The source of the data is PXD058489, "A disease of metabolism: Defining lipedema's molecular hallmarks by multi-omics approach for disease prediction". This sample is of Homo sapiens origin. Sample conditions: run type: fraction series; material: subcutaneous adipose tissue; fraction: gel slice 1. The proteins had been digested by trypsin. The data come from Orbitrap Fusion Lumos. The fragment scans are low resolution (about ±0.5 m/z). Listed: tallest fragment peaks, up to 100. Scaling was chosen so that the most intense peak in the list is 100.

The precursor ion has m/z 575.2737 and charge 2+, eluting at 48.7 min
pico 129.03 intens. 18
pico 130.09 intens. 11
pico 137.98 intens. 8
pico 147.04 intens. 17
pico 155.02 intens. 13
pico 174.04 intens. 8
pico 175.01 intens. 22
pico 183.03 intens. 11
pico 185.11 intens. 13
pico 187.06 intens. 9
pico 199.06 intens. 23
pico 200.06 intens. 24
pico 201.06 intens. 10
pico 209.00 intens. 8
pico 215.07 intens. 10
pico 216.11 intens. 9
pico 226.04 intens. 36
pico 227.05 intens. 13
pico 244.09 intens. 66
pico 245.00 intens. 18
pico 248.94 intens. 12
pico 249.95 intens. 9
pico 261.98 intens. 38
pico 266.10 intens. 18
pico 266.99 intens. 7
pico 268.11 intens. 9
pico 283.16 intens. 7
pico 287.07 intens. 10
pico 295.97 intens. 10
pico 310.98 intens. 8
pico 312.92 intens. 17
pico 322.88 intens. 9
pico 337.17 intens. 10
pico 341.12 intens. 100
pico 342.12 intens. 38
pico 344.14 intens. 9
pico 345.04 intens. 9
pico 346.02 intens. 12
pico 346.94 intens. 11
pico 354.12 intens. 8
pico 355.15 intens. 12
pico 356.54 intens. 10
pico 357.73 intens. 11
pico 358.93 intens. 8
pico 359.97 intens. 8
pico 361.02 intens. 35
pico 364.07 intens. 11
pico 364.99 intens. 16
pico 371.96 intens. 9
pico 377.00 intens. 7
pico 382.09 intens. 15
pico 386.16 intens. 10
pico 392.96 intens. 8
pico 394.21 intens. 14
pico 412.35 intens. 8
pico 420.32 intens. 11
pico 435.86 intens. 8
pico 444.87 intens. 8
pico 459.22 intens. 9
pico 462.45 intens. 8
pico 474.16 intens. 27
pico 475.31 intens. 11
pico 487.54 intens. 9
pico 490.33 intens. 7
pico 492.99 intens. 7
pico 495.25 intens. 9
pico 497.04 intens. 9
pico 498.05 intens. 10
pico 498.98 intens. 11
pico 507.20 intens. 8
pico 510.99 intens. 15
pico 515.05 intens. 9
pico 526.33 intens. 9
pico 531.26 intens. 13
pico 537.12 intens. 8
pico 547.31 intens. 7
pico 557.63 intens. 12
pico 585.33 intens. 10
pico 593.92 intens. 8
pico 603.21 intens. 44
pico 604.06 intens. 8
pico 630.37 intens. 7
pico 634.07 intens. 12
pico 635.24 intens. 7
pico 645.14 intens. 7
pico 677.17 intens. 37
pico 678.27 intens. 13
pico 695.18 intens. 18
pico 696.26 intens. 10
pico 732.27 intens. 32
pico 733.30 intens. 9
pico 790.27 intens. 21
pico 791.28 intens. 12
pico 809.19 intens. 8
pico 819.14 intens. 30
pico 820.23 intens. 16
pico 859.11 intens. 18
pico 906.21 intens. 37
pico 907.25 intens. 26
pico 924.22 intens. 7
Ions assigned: y1 = 175.01; b2-H2O = 226.04; b2 = 244.09; y2 = 261.98; b3-H2O = 312.92; y3 = 361.02; y4 = 474.16; y4 iso1 = 475.31; y5 = 603.21; y5 iso1 = 604.06; y6 = 732.27; y6 iso1 = 733.30; y8 = 906.21; y8 iso1 = 907.25
Putative peptide: ENSSEELVSR (99%)
Modified residues: none | Elemental formula: C45H76N14O21 | Calculated monoisotopic mass: 1148.5309 Da | Intensity explained: 27% | Bond coverage: 7 of 9 | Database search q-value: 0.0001 | Protein match: ATP-binding cassette sub-family C member 6 (ABCC6, O95255) | Position in protein: 242-251 | Taxon: Homo sapiens | Neutral mass: 1148.533 Da | Order not shown by the fragments: E1-N2